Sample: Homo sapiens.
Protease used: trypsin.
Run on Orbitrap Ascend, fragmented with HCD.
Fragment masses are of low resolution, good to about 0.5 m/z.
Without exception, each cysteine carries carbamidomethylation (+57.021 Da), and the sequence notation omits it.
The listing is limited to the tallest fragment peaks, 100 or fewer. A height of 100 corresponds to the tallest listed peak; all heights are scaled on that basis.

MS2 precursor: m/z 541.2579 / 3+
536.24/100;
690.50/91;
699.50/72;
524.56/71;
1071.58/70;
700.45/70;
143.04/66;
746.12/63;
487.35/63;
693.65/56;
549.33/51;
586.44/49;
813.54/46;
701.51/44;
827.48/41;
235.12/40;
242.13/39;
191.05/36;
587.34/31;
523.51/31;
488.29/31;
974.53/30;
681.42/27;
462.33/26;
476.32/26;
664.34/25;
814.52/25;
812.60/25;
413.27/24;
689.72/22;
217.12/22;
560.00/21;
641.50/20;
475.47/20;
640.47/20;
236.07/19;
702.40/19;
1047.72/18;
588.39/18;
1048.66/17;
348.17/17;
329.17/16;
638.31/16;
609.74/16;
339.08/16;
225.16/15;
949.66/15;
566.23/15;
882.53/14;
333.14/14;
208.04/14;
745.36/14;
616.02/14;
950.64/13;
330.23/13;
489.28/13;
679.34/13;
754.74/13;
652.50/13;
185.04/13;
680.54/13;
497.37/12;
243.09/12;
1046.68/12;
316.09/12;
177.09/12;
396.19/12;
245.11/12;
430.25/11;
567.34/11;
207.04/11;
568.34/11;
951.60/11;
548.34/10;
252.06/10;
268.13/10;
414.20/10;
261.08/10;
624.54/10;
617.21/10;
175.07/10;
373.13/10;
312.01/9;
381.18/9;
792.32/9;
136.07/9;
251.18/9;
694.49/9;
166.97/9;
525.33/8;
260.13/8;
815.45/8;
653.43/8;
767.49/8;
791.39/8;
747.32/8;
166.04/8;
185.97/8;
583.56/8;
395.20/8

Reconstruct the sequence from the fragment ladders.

Taking the precursor at m/z 541.2579 with its charge of 3+, we get a neutral mass of 1620.752 Da.

Here is the y series, read from the C-terminus and starting from water plus a proton (19.018):
y ion 185.04: +166.02 = a gap of unknown composition
y ion 316.09: +131.05 = M
y ion 413.27: +97.18 = P
y ion 549.33: +136.06 = a gap of unknown composition
y ion 664.34: +115.01 = D
y ion 827.48: +163.14 = Y
y ion 974.53: +147.05 = F
y ion 1071.58: +97.05 = P
From: last y ion; to: whole peptide (MH+); difference: 550.18 = a gap of unknown composition

Result: {550.18}PFYD{136.06}PM{166.02}, incomplete where a mass is shown.

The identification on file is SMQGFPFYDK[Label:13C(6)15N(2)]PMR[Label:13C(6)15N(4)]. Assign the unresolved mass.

- SMQGF: calculated 550.221, observed 550.18
- K[Label:13C(6)15N(2)]: calculated 136.109, observed 136.06
- R[Label:13C(6)15N(4)]: calculated 166.109, observed 166.02
Peptide mass: 1620.755 Da (calculated).

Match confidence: very high
Peak labels:
185.04,y1
316.09,y2
413.27,y3
549.33,y4
664.34,y5
827.48,y6
974.53,y7
1071.58,y8
536.24,y8^2
609.74,y9^2
638.31,y10^2
395.20,y3-H2O
329.17,b3-H2O
191.05,a2
136.07,imm Y